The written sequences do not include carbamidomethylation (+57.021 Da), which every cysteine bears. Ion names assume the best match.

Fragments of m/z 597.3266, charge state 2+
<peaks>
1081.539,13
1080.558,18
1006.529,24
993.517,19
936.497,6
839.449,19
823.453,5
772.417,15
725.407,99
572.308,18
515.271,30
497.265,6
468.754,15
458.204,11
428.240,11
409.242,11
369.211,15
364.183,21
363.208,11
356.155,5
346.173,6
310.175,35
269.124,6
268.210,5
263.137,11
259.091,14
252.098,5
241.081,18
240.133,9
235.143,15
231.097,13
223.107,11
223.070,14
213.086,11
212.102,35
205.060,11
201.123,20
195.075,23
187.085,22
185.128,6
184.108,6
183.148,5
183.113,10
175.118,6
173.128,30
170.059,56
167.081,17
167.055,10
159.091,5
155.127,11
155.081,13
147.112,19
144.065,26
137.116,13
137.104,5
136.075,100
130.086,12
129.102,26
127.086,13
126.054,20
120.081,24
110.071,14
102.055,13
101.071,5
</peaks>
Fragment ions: 137.116 y1-H2O, 155.127 y1, 173.128 a2, 183.113 b2-H2O, 201.123 b2, 240.133 b3-H2O, 268.210 y2, 269.124 int. GPN, 356.155 int. SGPN, 363.208 y6++, 428.240 y3, 458.204 int. PLSC, 468.754 y8++, 497.265 y9++, 515.271 y4, 725.407 y6, 839.449 y7, 936.497 y8, 993.517 y9, 1080.558 y10
Assignment: ISGPNPLSCLK[+8.0142]
Reliability: firm
Modified residues: a heavy SILAC label on K11
Precursor error: +1.8 ppm
Share of listed intensity explained: 32%
Cleavages seen: 9 of 10
Neutral mass: 1192.639 Da

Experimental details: Taxon: Homo sapiens. Sample details: strain: HEK293T; material: nuclear extract pull-down; extract: mononucleosome pull-down, in-gel digest; bait: H2AK119ub1 mononucleosome and unmodified H2A mononucleosome mixed. The proteins were cleaved with trypsin. Precursors were fragmented using HCD; instrument: Q Exactive.